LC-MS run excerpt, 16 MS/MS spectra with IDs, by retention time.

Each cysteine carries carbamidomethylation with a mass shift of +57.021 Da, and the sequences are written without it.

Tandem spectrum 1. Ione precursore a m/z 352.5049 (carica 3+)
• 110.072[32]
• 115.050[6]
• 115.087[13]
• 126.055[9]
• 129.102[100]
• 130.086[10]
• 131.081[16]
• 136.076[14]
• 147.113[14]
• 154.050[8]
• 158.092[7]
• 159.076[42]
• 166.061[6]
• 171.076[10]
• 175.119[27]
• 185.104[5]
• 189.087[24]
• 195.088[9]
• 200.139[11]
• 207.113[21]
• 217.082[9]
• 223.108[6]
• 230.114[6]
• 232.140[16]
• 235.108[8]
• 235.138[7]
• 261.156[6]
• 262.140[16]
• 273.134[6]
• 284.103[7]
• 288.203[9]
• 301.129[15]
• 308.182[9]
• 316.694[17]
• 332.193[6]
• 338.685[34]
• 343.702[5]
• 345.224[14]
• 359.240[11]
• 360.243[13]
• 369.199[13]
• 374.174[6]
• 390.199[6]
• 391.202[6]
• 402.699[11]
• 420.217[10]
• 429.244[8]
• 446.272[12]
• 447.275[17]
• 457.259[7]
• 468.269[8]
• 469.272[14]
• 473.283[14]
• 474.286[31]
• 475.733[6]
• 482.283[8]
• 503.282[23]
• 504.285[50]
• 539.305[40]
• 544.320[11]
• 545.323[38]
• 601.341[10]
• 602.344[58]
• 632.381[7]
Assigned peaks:
  539.31 y5+
  338.69 y6++
  110.07 immonium H
  175.12 y1+
  189.09 a2+
  232.14 y2+
  136.08 immonium Y
  345.22 y3+
  420.22 y7++
  217.08 b2+
  482.28 y4+
  158.09 y1-NH3+
  475.73 y8-H2O++
Candidate: SEYHGHLGR
How sure: confident

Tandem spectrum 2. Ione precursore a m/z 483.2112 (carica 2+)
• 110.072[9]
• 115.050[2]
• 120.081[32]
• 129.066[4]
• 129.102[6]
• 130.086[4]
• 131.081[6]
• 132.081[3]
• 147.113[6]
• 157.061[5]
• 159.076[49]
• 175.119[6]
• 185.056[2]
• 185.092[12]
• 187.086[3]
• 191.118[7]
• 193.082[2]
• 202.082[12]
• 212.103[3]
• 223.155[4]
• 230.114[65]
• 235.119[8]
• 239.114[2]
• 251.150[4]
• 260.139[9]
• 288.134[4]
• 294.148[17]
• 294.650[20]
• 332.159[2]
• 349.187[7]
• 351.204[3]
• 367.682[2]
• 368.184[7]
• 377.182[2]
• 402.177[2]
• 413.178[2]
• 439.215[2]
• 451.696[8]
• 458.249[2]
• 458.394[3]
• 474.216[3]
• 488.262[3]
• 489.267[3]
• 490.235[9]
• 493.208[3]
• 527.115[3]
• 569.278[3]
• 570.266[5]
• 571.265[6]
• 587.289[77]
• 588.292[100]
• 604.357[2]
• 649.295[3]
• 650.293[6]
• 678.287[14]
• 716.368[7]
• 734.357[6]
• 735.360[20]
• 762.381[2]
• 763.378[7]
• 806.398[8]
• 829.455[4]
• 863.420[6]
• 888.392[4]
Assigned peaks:
  678.29 y6+
  260.14 a2+
  129.10 y1-H2O+
  147.11 y1+
  130.09 y1-NH3+
  288.13 b2+
  493.21 y4+
Candidate: TWGQACDK
How sure: fairly confident

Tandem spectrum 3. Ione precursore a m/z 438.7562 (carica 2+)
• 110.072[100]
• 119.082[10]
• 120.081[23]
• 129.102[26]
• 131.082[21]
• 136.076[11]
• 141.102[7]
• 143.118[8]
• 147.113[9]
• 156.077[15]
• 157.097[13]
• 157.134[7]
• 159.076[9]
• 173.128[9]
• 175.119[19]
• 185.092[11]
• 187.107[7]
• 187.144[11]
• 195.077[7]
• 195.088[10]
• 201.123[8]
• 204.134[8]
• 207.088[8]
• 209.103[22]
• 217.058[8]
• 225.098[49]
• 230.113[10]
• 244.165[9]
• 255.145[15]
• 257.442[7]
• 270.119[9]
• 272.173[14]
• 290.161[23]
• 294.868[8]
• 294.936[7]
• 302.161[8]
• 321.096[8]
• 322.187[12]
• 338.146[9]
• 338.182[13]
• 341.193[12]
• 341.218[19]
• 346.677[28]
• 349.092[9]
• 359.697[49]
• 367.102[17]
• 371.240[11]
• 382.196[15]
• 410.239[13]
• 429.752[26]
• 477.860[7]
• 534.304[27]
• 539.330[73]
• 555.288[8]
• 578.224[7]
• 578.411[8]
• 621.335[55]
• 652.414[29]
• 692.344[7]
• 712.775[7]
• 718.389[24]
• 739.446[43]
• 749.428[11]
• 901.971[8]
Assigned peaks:
  110.07 immonium H
  539.33 y5+
  225.10 b2+
  739.45 y7+
  652.41 y6+
  429.75 p-H2O++
  175.12 y1+
  255.15 y2-NH3+
  272.17 y2+
  338.18 b3+
  371.24 y3+
  207.09 b2-H2O+
Candidate: HSLPAVPR
How sure: confident

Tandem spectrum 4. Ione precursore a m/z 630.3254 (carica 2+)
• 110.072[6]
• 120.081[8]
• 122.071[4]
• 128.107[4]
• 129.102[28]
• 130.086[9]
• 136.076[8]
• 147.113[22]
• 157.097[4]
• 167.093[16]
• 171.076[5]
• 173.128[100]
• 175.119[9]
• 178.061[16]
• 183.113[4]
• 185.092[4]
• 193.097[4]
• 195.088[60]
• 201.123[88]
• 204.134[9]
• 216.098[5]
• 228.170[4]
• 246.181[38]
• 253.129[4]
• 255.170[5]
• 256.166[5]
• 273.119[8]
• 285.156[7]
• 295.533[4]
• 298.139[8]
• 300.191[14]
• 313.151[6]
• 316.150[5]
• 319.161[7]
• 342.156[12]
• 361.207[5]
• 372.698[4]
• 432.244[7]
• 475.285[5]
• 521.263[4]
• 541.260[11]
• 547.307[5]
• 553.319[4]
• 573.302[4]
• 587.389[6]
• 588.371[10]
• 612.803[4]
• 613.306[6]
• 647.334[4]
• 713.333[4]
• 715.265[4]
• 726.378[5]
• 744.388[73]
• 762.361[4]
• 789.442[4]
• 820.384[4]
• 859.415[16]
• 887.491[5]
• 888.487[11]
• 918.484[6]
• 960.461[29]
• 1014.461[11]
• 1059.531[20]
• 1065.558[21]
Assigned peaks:
  173.13 a2+
  201.12 b2+
  744.39 y7+
  960.46 y9+
  129.10 y1-H2O+
  147.11 y1+
  1059.53 y10+
  859.42 y8+
  300.19 b3+
  541.26 int(PSQLD)
  204.13 y2+
  130.09 y1-NH3+
  298.14 int(VTD-H2O)
  319.16 y3+
  432.24 y4+
  313.15 int(PSQ)
  726.38 y7-H2O+
  216.10 int(SQ)
  316.15 int(VTD)
  183.11 b2-H2O+
  372.70 y7++
  185.09 int(PS)
  521.26 y10-H2O++
  157.10 int(PS-CO)
  647.33 y6+
Candidate: SIVTDPSQLDGK
How sure: confident

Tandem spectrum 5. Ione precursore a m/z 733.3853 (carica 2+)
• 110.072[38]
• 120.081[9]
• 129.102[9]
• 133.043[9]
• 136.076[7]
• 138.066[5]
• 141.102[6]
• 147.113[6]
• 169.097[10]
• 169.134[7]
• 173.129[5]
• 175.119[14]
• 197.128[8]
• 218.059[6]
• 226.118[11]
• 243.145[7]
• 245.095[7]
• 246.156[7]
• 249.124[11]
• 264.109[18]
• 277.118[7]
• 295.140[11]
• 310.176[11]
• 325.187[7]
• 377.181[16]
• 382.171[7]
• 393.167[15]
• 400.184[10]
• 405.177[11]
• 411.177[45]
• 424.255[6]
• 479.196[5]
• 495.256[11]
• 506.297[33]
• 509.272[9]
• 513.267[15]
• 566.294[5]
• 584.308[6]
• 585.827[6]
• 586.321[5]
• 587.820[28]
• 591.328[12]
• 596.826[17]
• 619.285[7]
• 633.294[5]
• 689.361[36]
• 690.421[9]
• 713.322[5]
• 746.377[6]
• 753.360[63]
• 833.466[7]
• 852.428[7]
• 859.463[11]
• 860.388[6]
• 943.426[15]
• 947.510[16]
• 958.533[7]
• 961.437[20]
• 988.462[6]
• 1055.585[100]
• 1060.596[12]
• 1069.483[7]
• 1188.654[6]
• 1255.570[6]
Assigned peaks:
  1055.59 y9+
  411.18 b3+
  110.07 immonium H
  587.82 y10-H2O++
  596.83 y10++
  393.17 b3-H2O+
  175.12 y1+
  859.46 y7+
  958.53 y8+
  833.47 b7+
  746.38 y6+
  633.29 y5+
Candidate: SWHPVLISNQER
How sure: fairly confident

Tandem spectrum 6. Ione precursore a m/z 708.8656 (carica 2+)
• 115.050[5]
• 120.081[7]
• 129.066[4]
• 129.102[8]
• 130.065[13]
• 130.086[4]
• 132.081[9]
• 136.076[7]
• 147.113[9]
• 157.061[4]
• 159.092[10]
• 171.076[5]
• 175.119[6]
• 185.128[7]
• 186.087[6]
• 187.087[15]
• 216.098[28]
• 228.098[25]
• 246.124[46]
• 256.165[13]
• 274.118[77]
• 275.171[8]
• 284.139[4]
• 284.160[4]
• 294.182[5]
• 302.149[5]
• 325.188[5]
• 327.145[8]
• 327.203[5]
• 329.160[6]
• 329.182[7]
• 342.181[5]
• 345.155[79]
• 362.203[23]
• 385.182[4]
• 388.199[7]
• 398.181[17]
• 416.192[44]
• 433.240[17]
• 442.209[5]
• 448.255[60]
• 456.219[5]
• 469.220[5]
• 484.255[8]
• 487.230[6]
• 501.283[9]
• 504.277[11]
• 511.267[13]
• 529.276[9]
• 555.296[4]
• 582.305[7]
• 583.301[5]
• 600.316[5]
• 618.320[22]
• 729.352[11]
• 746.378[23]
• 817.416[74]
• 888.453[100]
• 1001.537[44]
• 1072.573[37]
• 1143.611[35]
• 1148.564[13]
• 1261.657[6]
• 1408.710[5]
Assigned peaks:
  888.45 y10+
  345.16 b3+
  274.12 b2+
  817.42 y9+
  246.12 a2+
  416.19 b4+
  1001.54 y11+
  1072.57 y12+
  1143.61 y13+
  216.10 int(ASG)
  362.20 y4+
  746.38 y8+
  618.32 y7+
  398.18 b4-H2O+
  433.24 y5+
  511.27 b5-H2O+
  256.17 int(AAL)
  729.35 y8-NH3+
  504.28 y6+
  159.09 immonium W
  501.28 a5+
  529.28 b5+
  147.11 y1+
  129.10 y1-H2O+
  275.17 y3+
  327.15 b3-H2O+
  388.20 a4+
  582.31 b6-H2O+
  185.13 int(AL)
  186.09 int(NA)
  329.16 int(WAA)
  600.32 b6+
  327.20 int(AALA)
  385.18 int(AAQN)
  130.09 y1-NH3+
  129.07 int(GA)
Candidate: SWAALAAQNAASGAK
How sure: confident

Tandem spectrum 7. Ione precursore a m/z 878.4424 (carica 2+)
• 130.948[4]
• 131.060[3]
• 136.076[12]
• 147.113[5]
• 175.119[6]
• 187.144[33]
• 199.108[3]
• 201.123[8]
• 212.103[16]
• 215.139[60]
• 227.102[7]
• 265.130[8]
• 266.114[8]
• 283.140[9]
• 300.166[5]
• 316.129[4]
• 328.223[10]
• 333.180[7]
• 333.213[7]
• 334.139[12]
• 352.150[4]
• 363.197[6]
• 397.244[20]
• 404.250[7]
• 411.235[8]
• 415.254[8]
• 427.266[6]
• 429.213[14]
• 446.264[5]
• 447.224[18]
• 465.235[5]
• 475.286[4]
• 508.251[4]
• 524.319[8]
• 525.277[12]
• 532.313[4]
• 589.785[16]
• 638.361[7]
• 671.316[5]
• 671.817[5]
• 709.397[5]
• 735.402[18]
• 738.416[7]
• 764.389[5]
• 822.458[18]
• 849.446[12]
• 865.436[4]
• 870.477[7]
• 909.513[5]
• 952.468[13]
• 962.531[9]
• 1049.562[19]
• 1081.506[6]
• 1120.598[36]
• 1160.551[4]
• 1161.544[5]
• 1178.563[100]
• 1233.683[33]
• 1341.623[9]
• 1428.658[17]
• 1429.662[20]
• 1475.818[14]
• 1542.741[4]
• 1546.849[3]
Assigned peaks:
  1178.56 y11+
  215.14 b2+
  187.14 a2+
  1429.66 y13+ 13C
  397.24 b4-H2O+
  1428.66 y13+
  589.79 y11++
  952.47 y9+
  136.08 immonium Y
  328.22 b3+
  1341.62 y12+
  415.25 b4+
  201.12 int(IS)
  227.10 int(PE)
  175.12 y1+
  363.20 y3+
  1081.51 y10+
  671.82 y12++ 13C
  671.32 y12++
  1161.54 y11-NH3+
  764.39 y7+
  1160.55 y11-H2O+
  865.44 y8+
  199.11 int(PE-CO)
Candidate: TLISYPESTSNSLSTR
How sure: confident

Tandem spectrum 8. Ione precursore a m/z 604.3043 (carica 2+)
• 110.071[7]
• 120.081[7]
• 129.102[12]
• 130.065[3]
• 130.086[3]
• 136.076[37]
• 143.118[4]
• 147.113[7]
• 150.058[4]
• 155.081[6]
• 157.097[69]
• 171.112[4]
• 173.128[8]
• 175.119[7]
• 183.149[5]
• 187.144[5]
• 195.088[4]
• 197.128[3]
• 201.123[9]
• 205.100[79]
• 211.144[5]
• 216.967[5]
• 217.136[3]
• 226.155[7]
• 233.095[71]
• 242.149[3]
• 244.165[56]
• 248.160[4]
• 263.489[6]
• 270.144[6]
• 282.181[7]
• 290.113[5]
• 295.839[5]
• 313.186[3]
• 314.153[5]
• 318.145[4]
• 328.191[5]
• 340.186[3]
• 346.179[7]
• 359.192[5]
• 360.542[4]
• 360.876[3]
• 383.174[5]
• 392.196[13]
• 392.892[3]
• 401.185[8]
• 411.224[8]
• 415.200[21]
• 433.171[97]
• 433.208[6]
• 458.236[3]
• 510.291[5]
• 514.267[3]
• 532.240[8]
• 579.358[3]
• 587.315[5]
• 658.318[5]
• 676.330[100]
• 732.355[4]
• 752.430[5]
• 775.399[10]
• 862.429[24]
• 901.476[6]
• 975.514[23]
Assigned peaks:
  676.33 y6+
  433.17 int(PGYD)
  205.10 a2+
  233.10 b2+
  244.17 y2+
  136.08 immonium Y
  862.43 y8+
  975.51 y9+
  415.20 b4-H2O+
  129.10 y1-H2O+
  775.40 y7+
  201.12 int(LS)
  173.13 int(LS-CO)
  346.18 b3+
  147.11 y1+
  226.16 y2-H2O+
  433.21 b4+
  155.08 int(PG)
  359.19 y3+
  658.32 y6-H2O+
  318.15 int(PGY)
  514.27 b5-H2O+
  197.13 int(VP)
  130.09 y1-NH3+
Candidate: TMLSVPGYDPK
How sure: confident

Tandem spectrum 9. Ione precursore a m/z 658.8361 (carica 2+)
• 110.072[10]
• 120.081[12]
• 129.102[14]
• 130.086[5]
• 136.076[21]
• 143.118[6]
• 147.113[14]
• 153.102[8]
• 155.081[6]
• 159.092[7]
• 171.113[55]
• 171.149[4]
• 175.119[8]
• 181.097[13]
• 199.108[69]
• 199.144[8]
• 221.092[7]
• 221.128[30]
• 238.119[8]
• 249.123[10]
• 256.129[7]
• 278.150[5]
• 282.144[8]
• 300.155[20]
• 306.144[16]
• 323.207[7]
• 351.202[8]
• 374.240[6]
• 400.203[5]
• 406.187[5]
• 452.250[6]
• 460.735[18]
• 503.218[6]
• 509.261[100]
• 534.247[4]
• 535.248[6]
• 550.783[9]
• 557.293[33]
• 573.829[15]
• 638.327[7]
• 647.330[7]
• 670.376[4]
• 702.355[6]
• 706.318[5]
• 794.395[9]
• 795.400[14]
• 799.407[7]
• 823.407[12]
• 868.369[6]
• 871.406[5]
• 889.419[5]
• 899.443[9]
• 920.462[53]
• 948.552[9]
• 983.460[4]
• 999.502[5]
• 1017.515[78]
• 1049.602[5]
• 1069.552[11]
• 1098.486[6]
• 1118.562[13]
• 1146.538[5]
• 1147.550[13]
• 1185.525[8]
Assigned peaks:
  509.26 y9++
  1017.52 y9+
  199.11 b2+
  171.11 a2+
  920.46 y8+
  300.16 b3+
  460.74 y8++
  306.14 int(TGF)
  129.10 y1-H2O+
  147.11 y1+
  1118.56 y10+
  181.10 b2-H2O+
  120.08 immonium F
  823.41 y7+
  550.78 y10-H2O++
  282.14 b3-H2O+
  351.20 y3+
  159.09 immonium W
  638.33 y5+
  155.08 int(PG)
  452.25 y4+
  130.09 y1-NH3+
  999.50 y9-H2O+
Candidate: TPTPPGQWTGFK
How sure: confident
Probably co-isolated: MSDGMFLQACR [z=2] - y1+ 175.12, y3+ 406.19, y4+ 534.25, y5+ 647.33, y6+ 794.40

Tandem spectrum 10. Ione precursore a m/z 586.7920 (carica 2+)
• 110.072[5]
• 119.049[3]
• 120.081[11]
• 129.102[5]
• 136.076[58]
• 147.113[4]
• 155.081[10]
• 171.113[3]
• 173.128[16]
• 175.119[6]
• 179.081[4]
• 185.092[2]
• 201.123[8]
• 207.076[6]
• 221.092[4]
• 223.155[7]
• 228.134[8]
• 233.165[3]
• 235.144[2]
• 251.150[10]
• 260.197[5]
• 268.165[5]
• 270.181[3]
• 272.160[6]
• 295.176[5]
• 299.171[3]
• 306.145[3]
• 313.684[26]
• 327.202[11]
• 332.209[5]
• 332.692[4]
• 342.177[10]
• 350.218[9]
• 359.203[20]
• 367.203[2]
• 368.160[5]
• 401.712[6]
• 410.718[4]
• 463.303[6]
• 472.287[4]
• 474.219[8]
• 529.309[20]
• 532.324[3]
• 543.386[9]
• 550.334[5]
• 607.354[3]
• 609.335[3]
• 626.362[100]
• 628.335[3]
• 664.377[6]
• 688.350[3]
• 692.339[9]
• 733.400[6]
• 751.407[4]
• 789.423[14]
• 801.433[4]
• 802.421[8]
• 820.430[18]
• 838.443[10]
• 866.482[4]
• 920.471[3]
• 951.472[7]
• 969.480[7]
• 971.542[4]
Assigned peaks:
  136.08 immonium Y
  120.08 immonium F
  692.34 y7+
  368.16 b3+
  129.10 y1-H2O+
  221.09 b2+
  147.11 y1+
Candidate: YGFIGLGNM[Oxidation]GK
How sure: fairly confident

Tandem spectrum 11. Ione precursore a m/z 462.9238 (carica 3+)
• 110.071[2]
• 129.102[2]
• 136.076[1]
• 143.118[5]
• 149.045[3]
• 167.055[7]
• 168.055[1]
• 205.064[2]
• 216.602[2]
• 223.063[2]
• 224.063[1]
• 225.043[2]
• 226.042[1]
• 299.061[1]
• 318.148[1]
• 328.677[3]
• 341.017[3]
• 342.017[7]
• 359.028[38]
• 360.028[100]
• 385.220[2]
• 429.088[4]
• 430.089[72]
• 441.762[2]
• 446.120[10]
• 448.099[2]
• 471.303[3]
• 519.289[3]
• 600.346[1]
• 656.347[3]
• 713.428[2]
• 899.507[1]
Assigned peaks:
  143.12 a2+
  471.30 y4+
  713.43 y6+
  899.51 y7+
  600.35 y5+
Candidate: GIGM[Oxidation]LWIEPAKR
How sure: fairly confident

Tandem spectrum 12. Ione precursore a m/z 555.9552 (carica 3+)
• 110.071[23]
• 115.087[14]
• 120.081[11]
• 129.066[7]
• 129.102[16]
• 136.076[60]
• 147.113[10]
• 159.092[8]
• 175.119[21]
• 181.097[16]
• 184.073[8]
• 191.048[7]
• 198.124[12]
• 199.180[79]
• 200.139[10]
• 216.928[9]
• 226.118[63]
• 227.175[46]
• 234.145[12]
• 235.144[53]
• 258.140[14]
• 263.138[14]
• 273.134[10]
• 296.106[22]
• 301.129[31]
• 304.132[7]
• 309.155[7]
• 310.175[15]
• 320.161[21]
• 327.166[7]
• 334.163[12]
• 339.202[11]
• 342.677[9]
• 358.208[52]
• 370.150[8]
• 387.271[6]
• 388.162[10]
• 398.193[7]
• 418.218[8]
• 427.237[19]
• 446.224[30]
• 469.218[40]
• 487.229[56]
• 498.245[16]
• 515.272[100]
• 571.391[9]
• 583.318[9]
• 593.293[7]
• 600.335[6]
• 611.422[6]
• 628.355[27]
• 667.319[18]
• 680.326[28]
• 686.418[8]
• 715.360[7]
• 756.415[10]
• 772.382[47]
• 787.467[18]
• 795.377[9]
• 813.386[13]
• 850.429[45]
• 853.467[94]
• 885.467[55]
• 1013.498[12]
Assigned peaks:
  515.27 y4+
  853.47 y7+
  226.12 int(QP)
  136.08 immonium Y
  487.23 b4+
  469.22 b4-H2O+
  301.13 b2+
  628.36 y5+
  110.07 immonium H
  175.12 y1+
  427.24 y7++
  667.32 b6-H2O+
  498.25 y4-NH3+
  258.14 y4++
  813.39 b7+
  198.12 int(QP-CO)
  334.16 b6-H2O++
  339.20 int(PQI)
  273.13 a2+
  388.16 b3+
  756.42 y6+
  795.38 b7-H2O+
  370.15 b3-H2O+
  159.09 immonium W
  418.22 y3+
  309.16 int(PTQ-H2O)
  398.19 b7-H2O++
  327.17 int(PTQ)
Candidate: HYSVPTQPQIPGWR
How sure: confident
Probably co-isolated: LLIGDLEPNK [z=2] - y1+ 147.11, b2+ 227.18, y3+ 358.21, y5+ 600.34, y6+ 715.36, y7+ 772.38, y8+ 885.47

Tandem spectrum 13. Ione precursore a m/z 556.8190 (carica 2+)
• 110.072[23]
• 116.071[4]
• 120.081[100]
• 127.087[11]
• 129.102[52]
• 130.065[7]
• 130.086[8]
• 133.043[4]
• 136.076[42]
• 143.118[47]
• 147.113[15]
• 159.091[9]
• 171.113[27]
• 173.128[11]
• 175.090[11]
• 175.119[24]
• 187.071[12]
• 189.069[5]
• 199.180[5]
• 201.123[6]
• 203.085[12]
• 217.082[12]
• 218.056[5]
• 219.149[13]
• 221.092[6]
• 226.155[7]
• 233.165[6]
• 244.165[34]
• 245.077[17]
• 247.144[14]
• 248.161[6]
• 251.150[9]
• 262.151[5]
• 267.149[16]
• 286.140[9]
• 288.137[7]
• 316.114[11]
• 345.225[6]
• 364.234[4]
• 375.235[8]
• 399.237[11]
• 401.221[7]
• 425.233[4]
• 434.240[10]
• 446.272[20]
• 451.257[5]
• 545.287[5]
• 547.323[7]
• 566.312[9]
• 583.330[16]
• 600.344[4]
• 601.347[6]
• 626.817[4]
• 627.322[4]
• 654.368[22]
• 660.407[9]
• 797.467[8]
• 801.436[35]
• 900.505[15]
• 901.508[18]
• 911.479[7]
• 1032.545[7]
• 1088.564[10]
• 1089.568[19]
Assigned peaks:
  129.10 y1-H2O+
  110.07 immonium H
  147.11 y1+
  203.09 b2+
  399.24 y6++
  175.09 a2+
  434.24 y3+
  566.31 b5+
  159.09 immonium W
  660.41 y5+
  130.09 y1-NH3+
  797.47 y6+
  547.32 y4+
  248.16 y2+
Candidate: AMLHLIWTK
How sure: confident
Probably co-isolated: VADEYGMVFAHTGLR [z=3] - b2+ 171.11, y1+ 175.12, b3+ 286.14, y3+ 345.23, y4+ 446.27, y5+ 583.33, y6+ 654.37, y7+ 801.44, y8+ 900.51, y10+ 1088.56

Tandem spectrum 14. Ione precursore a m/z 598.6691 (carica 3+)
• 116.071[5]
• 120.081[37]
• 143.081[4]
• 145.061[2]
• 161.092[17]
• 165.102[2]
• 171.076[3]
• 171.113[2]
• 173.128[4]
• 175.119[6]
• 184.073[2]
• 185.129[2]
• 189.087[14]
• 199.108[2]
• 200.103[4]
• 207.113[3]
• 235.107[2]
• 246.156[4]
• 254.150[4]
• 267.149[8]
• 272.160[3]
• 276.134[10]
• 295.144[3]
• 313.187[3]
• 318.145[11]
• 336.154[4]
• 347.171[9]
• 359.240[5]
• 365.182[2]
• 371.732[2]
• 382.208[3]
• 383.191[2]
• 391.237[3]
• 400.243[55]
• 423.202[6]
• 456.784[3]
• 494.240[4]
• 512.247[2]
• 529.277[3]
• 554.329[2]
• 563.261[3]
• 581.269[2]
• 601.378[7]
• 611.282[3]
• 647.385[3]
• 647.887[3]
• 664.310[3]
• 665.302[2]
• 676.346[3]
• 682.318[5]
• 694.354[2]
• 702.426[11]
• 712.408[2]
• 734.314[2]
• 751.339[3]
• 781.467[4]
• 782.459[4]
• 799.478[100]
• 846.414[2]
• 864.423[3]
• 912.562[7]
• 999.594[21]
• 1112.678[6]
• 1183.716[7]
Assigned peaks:
  799.48 y6+
  400.24 y6++
  120.08 immonium F
  999.59 y8+
  161.09 a2+
  189.09 b2+
  702.43 y5+
  318.15 b3-H2O+
  276.13 int(FQ)
  347.17 int(FQA)
  267.15 int(FF-CO)
  912.56 y7+
  1183.72 y10+
  601.38 y4+
  1112.68 y9+
  175.12 y1+
  423.20 int(FFQ)
  359.24 y3+
  682.32 b6+
  781.47 y6-H2O+
  336.15 b3+
  200.10 int(QA)
  246.16 y2+
  782.46 y6-NH3+
  494.24 int(FFQA)
  254.15 int(ALS-H2O)
  313.19 int(QAL)
  391.24 y6-H2O++
  207.11 int(SF-CO)
  295.14 int(FF)
  664.31 b6-H2O+
  864.42 b8-H2O+
  647.89 y11-H2O++ 13C
  647.39 y11-H2O++
  456.78 y7++
  611.28 b5+
  171.08 b2-H2O+
  272.16 int(ALS)
  199.11 int(PT)
  185.13 int(AL)
  171.11 int(PT-CO)
  235.11 int(SF)
  554.33 int(IPTK[GG])
Candidate: TSFFQALSIPTK[GG]IAR
How sure: confident

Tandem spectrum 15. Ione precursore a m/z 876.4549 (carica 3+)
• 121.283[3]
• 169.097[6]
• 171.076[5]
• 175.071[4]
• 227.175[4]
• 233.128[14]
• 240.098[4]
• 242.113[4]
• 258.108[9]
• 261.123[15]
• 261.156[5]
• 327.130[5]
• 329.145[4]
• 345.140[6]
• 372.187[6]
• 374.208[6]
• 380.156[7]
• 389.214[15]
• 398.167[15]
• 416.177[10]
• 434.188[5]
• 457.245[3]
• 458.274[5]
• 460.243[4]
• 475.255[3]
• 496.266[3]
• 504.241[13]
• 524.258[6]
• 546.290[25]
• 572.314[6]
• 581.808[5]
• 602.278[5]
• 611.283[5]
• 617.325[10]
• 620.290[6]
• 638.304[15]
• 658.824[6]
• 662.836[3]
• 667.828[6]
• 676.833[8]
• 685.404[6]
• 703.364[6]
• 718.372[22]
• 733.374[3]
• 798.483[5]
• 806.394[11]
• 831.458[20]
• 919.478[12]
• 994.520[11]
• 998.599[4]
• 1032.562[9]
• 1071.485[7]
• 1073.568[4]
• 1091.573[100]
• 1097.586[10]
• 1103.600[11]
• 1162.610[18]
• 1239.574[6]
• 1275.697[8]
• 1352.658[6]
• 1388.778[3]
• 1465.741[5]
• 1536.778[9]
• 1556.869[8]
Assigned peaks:
  1091.57 y10+
  546.29 y10++
  718.37 y7+
  831.46 y8+
  1162.61 y11+
  261.12 int(PY)
  638.30 int(PAFAHN)
  389.21 y4+
  233.13 int(PY-CO)
  504.24 y5+
  994.52 y9+
  617.33 y6+
  1097.59 y21++
  416.18 b5-H2O+
  1536.78 b16+
  258.11 b3-H2O+
  1275.70 y12+
  1556.87 y15+
  676.83 b14++
  1071.49 b11+
  620.29 b13++
  703.36 int(PYLTLD)
  1352.66 b14+
  667.83 b14-H2O++
  374.21 int(PYL)
  169.10 int(AP)
  1239.57 b13+
  524.26 int(PAFAH)
  345.14 b4-H2O+
  372.19 y4-NH3+
  1465.74 b15+
  434.19 b5+
  581.81 y11++
  602.28 b7+
  261.16 y3+
  611.28 b13-H2O++
  175.07 b2+
  1073.57 y10-H2O+
  227.18 int(LL)
  1388.78 y13+
  475.26 int(PYLT)
  733.37 b15++
Candidate: SSTSAPAFAHNPALLAPYLTLDQGGK
How sure: confident

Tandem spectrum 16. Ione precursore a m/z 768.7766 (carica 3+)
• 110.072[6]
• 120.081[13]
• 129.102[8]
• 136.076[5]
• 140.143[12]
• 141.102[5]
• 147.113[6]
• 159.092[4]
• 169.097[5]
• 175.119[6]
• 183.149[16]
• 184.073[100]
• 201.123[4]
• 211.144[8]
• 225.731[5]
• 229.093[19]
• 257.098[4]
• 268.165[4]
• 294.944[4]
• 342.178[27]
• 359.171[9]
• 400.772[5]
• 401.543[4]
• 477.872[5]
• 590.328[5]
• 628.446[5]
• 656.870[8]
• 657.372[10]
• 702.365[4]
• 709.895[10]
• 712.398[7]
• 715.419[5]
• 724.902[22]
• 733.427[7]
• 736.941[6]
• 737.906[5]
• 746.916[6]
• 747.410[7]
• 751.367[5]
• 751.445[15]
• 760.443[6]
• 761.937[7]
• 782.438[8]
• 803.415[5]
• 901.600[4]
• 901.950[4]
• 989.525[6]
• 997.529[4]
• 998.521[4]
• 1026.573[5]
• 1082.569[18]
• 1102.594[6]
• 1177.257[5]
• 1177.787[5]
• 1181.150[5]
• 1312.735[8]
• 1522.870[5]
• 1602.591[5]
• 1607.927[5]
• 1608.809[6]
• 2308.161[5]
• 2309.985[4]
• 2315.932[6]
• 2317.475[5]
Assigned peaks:
  657.37 y11++ 13C
  1312.74 y11+
  656.87 y11++
  782.44 b8+
  761.94 y13++
  989.53 y8+
  175.12 y1+
  110.07 immonium H
  1102.59 y9+
  1522.87 y13+
  141.10 a2+
  136.08 immonium Y
  803.42 y6+
  169.10 b2+
Candidate: APASLTLQPLPLLSVLNHYTR
How sure: fairly confident

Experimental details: The sample under study is from Phaffia rhodozyma. Proteins were extracted from 12 h cultures in urea buffer, alkylated with iodoacetamide, digested with trypsin and desalted on C18. K-ε-GG peptides were enriched by antibody. Analysis used nanoLC C18 on a Q Exactive HF-X in positive mode, DDA top20 with HCD. Conditions of this sample: strain: CBS 6938; genotype: wild type; material: cells; time: 12 h culture; extract: K-ε-GG ubiquitin remnant peptide enrichment. Proteolysis was carried out with trypsin. Acquired on Q Exactive HF-X with HCD.